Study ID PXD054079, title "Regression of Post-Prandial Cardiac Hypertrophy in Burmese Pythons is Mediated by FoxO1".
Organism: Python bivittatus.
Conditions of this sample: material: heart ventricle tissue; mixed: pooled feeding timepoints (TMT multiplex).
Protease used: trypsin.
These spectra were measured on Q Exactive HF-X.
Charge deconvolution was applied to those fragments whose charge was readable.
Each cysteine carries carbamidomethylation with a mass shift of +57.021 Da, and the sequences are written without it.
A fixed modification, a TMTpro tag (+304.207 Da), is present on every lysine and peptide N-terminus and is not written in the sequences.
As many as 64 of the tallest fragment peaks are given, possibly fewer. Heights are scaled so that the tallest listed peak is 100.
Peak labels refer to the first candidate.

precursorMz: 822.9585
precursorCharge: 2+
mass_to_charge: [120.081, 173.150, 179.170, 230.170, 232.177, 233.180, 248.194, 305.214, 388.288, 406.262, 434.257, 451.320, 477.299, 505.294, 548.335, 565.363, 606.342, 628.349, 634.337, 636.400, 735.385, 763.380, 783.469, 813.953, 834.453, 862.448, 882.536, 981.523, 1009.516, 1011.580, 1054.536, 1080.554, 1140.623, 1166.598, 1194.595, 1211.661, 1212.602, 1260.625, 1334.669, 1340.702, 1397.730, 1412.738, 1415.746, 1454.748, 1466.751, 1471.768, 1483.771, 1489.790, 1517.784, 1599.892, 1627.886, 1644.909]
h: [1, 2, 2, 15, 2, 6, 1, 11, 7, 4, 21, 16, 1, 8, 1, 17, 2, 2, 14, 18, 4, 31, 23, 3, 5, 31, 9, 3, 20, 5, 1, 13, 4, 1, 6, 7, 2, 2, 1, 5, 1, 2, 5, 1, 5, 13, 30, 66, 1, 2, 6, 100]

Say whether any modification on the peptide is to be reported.
None to report.

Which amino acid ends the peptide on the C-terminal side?
K, lysine.

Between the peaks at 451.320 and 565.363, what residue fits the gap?
The step is 114.043; asparagine (N) has residue mass 114.043 and matches it.

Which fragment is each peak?
120.08: imm(F)
305.21: whole tag
406.26: a1
434.26: b1
451.32: y1
477.30: a2
505.29: b2
548.34: y2-NH3
565.36: y2
634.34: b3
636.40: y3
735.39: a4
763.38: b4
783.47: y4
813.95: p-H2O 2+
834.45: a5
862.45: b5
882.54: y5
981.52: a6
1009.52: b6
1011.58: y6
1080.55: b7
1140.62: y7
1166.60: a8
1194.60: b8
1211.66: y8
1644.91: p

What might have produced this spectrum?
EAEEVFANK (99%)

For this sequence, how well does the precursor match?
The m/z calculates to 822.9581, so the error is +0.5 ppm.